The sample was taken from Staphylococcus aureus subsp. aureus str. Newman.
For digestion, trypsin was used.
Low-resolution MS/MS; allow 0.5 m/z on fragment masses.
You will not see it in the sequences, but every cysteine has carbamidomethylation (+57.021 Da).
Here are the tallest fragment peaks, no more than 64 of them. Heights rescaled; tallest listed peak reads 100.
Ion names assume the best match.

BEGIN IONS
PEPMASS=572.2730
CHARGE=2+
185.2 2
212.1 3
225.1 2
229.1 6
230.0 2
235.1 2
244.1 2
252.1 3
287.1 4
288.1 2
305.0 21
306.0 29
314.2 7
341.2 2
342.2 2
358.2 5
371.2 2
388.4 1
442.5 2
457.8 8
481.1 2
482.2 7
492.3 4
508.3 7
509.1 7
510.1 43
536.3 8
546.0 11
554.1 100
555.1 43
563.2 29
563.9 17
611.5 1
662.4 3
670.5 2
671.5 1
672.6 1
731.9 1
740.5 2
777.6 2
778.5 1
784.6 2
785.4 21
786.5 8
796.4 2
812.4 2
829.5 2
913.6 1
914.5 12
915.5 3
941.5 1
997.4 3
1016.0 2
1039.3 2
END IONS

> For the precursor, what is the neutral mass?
Evaluating 2 × (m/z − 1.00728) gives 1142.531 Da.

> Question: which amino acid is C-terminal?
Lysine, written K.

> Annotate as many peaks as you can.
mz,ion
305.0,y3
662.4,y6
914.5,y8
457.8,y8^2+
508.3,y9^2+
482.2,b4
306.0,b5^2+
287.1,y3-18
212.1,b2-18
563.2,precursor-18^2+
915.5,y8 M+1

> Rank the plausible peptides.
KTHDENNSAK
Reliability: confident, 99%